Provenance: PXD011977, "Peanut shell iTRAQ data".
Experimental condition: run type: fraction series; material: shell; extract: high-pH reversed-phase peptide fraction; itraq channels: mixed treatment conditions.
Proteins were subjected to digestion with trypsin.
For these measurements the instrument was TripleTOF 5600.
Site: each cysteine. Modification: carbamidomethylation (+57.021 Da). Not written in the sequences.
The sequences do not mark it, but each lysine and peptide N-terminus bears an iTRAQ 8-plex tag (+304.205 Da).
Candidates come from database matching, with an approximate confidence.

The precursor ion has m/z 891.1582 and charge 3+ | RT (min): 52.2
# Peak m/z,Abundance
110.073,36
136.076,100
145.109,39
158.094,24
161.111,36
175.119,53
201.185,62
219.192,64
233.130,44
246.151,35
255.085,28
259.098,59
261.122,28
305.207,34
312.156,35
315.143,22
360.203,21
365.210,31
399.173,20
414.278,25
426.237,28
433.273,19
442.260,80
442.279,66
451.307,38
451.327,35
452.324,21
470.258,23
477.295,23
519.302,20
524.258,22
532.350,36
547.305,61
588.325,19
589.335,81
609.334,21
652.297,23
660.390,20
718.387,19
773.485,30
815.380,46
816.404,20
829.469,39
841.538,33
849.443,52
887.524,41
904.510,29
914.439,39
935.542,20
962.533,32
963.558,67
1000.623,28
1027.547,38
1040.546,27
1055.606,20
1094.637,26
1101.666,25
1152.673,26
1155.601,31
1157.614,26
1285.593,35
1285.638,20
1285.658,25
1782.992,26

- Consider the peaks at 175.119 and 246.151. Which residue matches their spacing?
  The match is alanine (A): gap 71.032, residue mass 71.037.

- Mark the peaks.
  158.094 = y1-NH3 | 175.119 = y1 | 246.151 = y2 | 360.203 = y3 | 519.302 = y9-H2O++ | 547.305 = b2 | 660.390 = b3 | 773.485 = b4 | 829.469 = y7 | 887.524 = b5 | 1000.623 = b6 | 1055.606 = y9 | 1101.666 = b7

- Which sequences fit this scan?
  1. NQILNLTTDNANILLQIDNAR, 99%